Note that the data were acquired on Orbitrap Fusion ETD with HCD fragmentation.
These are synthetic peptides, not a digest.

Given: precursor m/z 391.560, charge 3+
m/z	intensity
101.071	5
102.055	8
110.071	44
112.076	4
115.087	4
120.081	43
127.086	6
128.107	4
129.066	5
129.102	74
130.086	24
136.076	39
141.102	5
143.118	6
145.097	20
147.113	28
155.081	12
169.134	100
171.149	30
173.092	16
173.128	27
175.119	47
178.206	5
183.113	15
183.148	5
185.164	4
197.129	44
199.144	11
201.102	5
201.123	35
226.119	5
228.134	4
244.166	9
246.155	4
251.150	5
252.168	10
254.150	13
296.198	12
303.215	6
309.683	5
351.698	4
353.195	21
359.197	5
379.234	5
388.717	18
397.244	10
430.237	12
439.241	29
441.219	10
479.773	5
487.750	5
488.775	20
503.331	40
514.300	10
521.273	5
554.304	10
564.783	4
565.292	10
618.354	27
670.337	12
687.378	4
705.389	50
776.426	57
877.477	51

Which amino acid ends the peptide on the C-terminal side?
Arginine (R)

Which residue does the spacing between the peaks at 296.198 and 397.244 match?
A difference of 101.046 is observed; it matches threonine (T), residue mass 101.048.

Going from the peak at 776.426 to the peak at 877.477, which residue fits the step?
A gap of 101.051 fits threonine (T), residue mass 101.048.

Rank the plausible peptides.
PVVTASDISKR
Estimated confidence: 99%

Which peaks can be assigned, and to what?
int. TA-CO at 145.097; int. TA-H2O at 155.081; a(2) at 169.134; int. VV-CO at 171.149; int. TA at 173.092; int. VT-CO at 173.128; y(1) at 175.119; int. VT-H2O at 183.113; b(2) at 197.129; int. VV at 199.144; int. VT at 201.123; y(4)(2+) at 252.168; b(3) at 296.198; y(2) at 303.215; y(5)(2+) at 309.683; y(6)(2+) at 353.195; int. VTAS at 359.197; b(4)-H2O at 379.234; y(7)(2+) at 388.717; b(4) at 397.244; y(8)-H2O(2+) at 430.237; y(8)(2+) at 439.241; y(9)-H2O(2+) at 479.773; y(9)(2+) at 488.775; y(4) at 503.331; y(5) at 618.354; b(7) at 670.337; y(6)-H2O at 687.378; y(6) at 705.389; y(7) at 776.426; y(8) at 877.477

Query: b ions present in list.
b2, b3, b4 and b7.

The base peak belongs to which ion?
The signal at m/z 169.134 is annotated a(2): the first 2 residues (PV), charge 1+, minus CO.

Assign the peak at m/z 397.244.
m/z: 397.244 | Ion: b(4) | Description: the first 4 residues (PVVT), charge 1+